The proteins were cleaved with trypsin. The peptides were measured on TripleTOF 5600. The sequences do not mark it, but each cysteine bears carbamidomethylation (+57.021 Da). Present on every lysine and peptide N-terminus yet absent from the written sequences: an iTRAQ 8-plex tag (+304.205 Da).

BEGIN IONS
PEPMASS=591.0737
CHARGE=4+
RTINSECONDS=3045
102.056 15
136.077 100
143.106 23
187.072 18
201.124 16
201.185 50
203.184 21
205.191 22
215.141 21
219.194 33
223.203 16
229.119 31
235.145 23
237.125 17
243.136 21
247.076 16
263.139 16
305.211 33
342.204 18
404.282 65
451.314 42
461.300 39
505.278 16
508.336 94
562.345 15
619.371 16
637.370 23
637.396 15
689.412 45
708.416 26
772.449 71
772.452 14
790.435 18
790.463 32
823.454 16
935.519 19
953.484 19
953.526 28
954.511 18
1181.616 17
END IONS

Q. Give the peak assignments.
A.
  102.056 Imm-E
  136.077 Imm-Y
  187.072 int(GE)
  201.124 int(VT)
  229.119 int(EV)
  235.145 int(YV-CO)
  247.076 int(MD)
  263.139 int(YV)
  305.211 whole tag
  342.204 int(VEL)
  404.282 b1
  451.314 y1
  461.300 b2
  508.336 y2
  562.345 a3
  619.371 y3-H2O
  637.370 y3
  689.412 b4
  708.416 y4
  772.452 b5-H2O
  790.463 b5
  823.454 y5
  935.519 b6-H2O
  953.526 b6
  1181.616 b8

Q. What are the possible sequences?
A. VGEVTYVELLMDAEGK, 0.99